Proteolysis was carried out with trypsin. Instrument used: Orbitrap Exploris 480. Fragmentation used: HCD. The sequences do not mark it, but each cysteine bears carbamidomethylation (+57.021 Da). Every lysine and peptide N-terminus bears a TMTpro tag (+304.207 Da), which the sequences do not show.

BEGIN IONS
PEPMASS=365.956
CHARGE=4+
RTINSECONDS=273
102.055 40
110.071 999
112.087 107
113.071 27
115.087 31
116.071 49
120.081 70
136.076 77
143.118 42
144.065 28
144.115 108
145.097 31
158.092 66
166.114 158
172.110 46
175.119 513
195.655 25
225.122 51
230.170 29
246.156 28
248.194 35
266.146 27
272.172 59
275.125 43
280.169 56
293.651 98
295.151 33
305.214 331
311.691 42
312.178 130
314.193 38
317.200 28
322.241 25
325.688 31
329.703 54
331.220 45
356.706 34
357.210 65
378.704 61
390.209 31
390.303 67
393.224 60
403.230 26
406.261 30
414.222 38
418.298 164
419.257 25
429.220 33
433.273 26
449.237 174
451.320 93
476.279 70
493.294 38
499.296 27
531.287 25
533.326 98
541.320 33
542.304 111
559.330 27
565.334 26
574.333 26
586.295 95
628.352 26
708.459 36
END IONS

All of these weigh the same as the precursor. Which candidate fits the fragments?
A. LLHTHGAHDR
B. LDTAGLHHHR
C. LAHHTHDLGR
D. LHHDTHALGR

Best fit: B
The counts of b and y ions that match are 2 for A, 10 for B, 2 for C and 2 for D.

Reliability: very strong
Assignments:
* 110.071 = imm. H
* 112.087 = imm. R-NH3
* 158.092 = y1-NH3
* 175.119 = y1
* 225.122 = y3^2
* 275.125 = int. HH
* 293.651 = y4^2
* 295.151 = y2-NH3
* 305.214 = intact tag
* 312.178 = y2
* 378.704 = y6^2
* 390.303 = a1
* 414.222 = y7^2
* 418.298 = b1
* 449.237 = y3
* 533.326 = b2
* 586.295 = y4